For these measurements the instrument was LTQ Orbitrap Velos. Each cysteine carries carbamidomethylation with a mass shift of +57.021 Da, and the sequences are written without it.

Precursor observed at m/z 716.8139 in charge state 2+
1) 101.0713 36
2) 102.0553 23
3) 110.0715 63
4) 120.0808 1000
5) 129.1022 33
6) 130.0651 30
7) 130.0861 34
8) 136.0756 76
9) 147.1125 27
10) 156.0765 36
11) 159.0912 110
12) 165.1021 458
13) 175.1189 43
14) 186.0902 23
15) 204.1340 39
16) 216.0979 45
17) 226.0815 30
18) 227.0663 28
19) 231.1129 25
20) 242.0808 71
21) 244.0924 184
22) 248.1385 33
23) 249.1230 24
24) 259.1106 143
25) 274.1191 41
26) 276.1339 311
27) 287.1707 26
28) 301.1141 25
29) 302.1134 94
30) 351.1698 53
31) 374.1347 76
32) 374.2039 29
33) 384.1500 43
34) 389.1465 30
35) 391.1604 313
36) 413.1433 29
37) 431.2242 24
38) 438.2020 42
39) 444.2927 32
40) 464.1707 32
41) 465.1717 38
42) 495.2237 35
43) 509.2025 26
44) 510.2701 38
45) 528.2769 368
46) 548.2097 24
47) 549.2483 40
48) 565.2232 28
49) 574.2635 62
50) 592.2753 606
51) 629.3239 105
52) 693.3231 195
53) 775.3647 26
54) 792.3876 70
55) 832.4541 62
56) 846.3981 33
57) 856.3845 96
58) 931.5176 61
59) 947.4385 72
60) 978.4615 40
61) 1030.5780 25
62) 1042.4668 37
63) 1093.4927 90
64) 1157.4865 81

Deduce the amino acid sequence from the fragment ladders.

Since the precursor at m/z 716.8139 has charge 2+, its neutral mass is 1431.613 Da.

In the y series, reading runs from the C-terminus and begins at water plus a proton (19.018):
y1 147.1125: +128.0947 = K
y2 204.1340: +57.0215 = G
y3 351.1698: +147.0358 = M(+15.99)
y4 438.2020: +87.0322 = S
y5 495.2237: +57.0217 = G
y6 592.2753: +97.0516 = P
y7 693.3231: +101.0478 = T
y8 856.3845: +163.0614 = Y
y9 1042.4668: +186.0823 = W
y10 1157.4865: +115.0197 = D
How far from the last y ion to MH+? 275.13 = perhaps F + Q, or K + M(+15.99) (order unknown)

b series, reading in from the N-terminus, initial value a proton (1.007):
b2 276.1339: +275.1266 = perhaps F + Q, or K + M(+15.99) (order unknown)
b3 391.1604: +115.0265 = D

Sequence with mass gaps: [gap 275.1266]DWYTPGSM(+15.99)GK.

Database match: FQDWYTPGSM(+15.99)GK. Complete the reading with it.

The gap of 275.1266 is FQ, calculated 275.127.
Peptide mass: 1431.613 Da (calculated).

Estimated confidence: 99%
Explained peaks:
m/z 101.0713: Imm-Q
m/z 120.0808: Imm-F
m/z 129.1022: y1-H2O
m/z 130.0861: y1-NH3
m/z 136.0756: Imm-Y
m/z 147.1125: y1
m/z 159.0912: Imm-W
m/z 204.1340: y2
m/z 216.0979: internal QD-CO
m/z 244.0924: internal QD
m/z 248.1385: a2
m/z 259.1106: b2-NH3
m/z 274.1191: internal DW-CO
m/z 276.1339: b2
m/z 287.1707: y3-CH4SO
m/z 302.1134: internal DW
m/z 351.1698: y3
m/z 374.1347: b3-NH3
m/z 374.2039: y4-CH4SO
m/z 389.1465: internal PGSM(+15.99)
m/z 391.1604: b3
m/z 431.2242: y5-CH4SO
m/z 438.2020: y4
m/z 465.1717: internal DWY
m/z 495.2237: y5
m/z 528.2769: y6-CH4SO
m/z 574.2635: y6-H2O
m/z 592.2753: y6
m/z 629.3239: y7-CH4SO
m/z 693.3231: y7
m/z 792.3876: y8-CH4SO
m/z 856.3845: y8
m/z 978.4615: y9-CH4SO
m/z 1042.4668: y9
m/z 1093.4927: y10-CH4SO
m/z 1157.4865: y10